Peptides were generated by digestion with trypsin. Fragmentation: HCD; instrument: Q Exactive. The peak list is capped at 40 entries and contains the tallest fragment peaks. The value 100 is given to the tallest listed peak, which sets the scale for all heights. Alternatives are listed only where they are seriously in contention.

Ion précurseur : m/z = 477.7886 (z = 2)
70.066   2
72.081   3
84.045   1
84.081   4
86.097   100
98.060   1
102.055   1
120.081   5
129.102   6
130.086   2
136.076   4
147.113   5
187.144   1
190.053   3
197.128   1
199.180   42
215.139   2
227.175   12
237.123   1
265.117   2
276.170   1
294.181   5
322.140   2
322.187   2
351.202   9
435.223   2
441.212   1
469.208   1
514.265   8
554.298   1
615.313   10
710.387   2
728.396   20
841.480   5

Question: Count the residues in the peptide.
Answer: A total of 8 residues.

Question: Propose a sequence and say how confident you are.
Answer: LLLTYGFK
P(correct): 0.99

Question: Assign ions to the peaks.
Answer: 84.081 = immonium K-NH3 | 86.097 = immonium L/I | 120.081 = immonium F | 129.102 = y1-H2O | 130.086 = y1-NH3 | 136.076 = immonium Y | 147.113 = y1 | 187.144 = int LT-CO | 197.128 = int LT-H2O | 199.180 = a2 | 215.139 = int LT | 227.175 = b2 | 237.123 = int TY-CO | 265.117 = int TY | 276.170 = y2-H2O | 294.181 = y2 | 322.140 = int TYG | 351.202 = y3 | 435.223 = int LTYG | 469.208 = int TYGF | 514.265 = y4 | 615.313 = y5 | 710.387 = y6-H2O | 728.396 = y6 | 841.480 = y7

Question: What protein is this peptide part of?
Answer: Malic enzyme, NAD binding domain protein (ROSINTL182_06812, C7GA82), residues 204 to 211; number of other genes with the same peptide: 1.

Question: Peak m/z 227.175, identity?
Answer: Peak m/z 227.175 -> b2: the first 2 residues (LL), charge 1+.

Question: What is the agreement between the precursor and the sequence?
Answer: Theoretical m/z 477.7866; mass error +4.2 ppm.

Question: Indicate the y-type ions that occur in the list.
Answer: y1, y2, y3, y4, y5, y6 and y7.